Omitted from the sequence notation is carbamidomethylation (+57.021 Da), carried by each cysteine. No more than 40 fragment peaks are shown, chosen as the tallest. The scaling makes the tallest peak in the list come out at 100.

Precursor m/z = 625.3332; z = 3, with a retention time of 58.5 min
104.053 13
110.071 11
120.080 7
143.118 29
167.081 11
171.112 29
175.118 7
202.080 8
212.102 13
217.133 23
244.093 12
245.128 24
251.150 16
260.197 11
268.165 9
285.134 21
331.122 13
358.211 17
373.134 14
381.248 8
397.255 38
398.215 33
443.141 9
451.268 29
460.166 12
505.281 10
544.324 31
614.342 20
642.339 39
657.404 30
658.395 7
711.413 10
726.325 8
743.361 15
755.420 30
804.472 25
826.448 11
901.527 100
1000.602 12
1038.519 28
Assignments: y2 (260.20); y3 (397.26); y4 (544.32); y5 (657.40); y6 (804.47); y7 (901.53); y7^2+ (451.27); y8 (1000.60); b2 (171.11); b7 (743.36); b7-17 (726.33); a2 (143.12); int. SN (202.08); int. PF-28 (217.13); int. NE (244.09); int. PF (245.13); int. HL (251.15); int. FH (285.13); int. SNE (331.12); int. PFI (358.21); int. NEE (373.13); int. IFH (398.22); int. SNEE (460.17); int. PFIF (505.28); int. PFIFH (642.34); int. PFIFHL (755.42); imm. M (104.05); imm. H (110.07); imm. F (120.08)
Best match: VALSNEEMVPFIFHLK - almost certain, 99%
Modified residues: none
Calculated monoisotopic mass: 1872.9808 Da
Precursor error: -1.6 ppm
Share of listed intensity explained: 83%
Bonds covered: 9 of 15
Neutral mass: 1872.978 Da
Residues the ladder does not order: V1-A2, L3-E7, L15-K16

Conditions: Precursors were fragmented using HCD. The peptides are synthetic standards.